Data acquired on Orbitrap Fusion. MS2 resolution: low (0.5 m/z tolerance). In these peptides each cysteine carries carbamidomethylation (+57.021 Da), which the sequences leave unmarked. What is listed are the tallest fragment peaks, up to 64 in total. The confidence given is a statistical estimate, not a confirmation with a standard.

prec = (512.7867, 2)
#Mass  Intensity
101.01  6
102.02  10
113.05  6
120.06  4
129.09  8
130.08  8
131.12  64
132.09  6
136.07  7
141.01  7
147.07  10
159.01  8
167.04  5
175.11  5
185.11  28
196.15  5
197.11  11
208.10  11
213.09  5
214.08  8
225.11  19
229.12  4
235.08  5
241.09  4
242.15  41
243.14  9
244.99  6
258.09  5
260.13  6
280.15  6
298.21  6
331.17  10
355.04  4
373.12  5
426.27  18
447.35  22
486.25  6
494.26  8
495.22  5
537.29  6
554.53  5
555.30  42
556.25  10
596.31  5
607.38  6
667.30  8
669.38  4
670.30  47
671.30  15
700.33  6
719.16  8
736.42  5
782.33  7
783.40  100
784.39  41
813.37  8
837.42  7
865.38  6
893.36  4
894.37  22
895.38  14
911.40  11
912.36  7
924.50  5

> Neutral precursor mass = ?
Neutral mass: 1023.559 Da; formula: (m/z − 1.00728) × 2.

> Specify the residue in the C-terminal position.
R, arginine.

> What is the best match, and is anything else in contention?
LQIDEQLR[Label:13C(6)15N(4)]
Conf.: 0.99

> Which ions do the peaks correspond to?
[(167.04, "y1-H2O"), (185.11, "y1"), (214.08, "a2"), (225.11, "b2-NH3"), (242.15, "b2"), (280.15, "y2-H2O"), (298.21, "y2"), (426.27, "y3"), (447.35, "y7-H2O++"), (537.29, "y4-H2O"), (555.30, "y4"), (556.25, "y4 M+1"), (670.30, "y5"), (671.30, "y5 M+1"), (783.40, "y6"), (784.39, "y6 M+1"), (893.36, "y7-H2O"), (894.37, "y7-NH3"), (895.38, "y7-NH3 M+1"), (911.40, "y7"), (912.36, "y7 M+1")]

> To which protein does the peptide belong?
RNA-binding protein FXR1 (FXR1, P51114), residues 369 to 376 (other genes whose proteins hold it: 2).